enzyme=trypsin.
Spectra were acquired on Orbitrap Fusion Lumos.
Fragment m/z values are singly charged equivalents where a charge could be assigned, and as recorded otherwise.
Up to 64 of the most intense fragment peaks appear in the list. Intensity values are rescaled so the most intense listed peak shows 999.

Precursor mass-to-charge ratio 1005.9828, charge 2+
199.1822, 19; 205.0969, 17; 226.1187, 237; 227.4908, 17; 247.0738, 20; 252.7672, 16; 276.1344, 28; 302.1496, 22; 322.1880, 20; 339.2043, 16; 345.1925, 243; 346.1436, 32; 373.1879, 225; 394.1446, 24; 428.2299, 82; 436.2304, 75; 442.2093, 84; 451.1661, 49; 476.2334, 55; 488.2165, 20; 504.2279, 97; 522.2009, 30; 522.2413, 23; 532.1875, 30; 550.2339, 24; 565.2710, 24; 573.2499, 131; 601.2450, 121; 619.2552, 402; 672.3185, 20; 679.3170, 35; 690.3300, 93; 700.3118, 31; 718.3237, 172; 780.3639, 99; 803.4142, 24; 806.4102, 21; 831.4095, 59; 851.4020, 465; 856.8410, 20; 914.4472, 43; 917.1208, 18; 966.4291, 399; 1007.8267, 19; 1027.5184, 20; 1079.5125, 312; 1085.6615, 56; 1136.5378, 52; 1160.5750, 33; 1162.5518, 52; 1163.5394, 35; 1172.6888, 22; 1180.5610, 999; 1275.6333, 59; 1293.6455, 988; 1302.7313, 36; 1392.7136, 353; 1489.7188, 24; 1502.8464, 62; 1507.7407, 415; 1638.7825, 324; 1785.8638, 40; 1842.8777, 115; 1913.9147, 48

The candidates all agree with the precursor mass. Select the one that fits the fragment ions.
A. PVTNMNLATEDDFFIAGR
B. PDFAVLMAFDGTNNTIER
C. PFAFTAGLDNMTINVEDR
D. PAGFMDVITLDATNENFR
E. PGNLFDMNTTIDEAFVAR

Answer: D

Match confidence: 99%
Fragment ions: int. GF 205.0969 | b3 226.1187 | int. MD 247.0738 | int. AGF 276.1344 | y2 322.1880 | a4 345.1925 | int. MDV 346.1436 | b4 373.1879 | int. FMD 394.1446 | y3 436.2304 | int. GFMD 451.1661 | a5 476.2334 | b5 504.2279 | y4 565.2710 | b6-H2O 601.2450 | b6 619.2552 | y5 679.3170 | a7 690.3300 | b7-H2O 700.3118 | b7 718.3237 | y6 780.3639 | a8 803.4142 | b8 831.4095 | y7 851.4020 | b9-H2O 914.4472 | y8 966.4291 | y9 1079.5125 | b11 1160.5750 | y10-H2O 1162.5518 | y10-NH3 1163.5394 | y10 1180.5610 | y11-H2O 1275.6333 | y11 1293.6455 | y12 1392.7136 | y13-H2O 1489.7188 | y13 1507.7407 | y14 1638.7825 | y15 1785.8638 | y16 1842.8777 | y17 1913.9147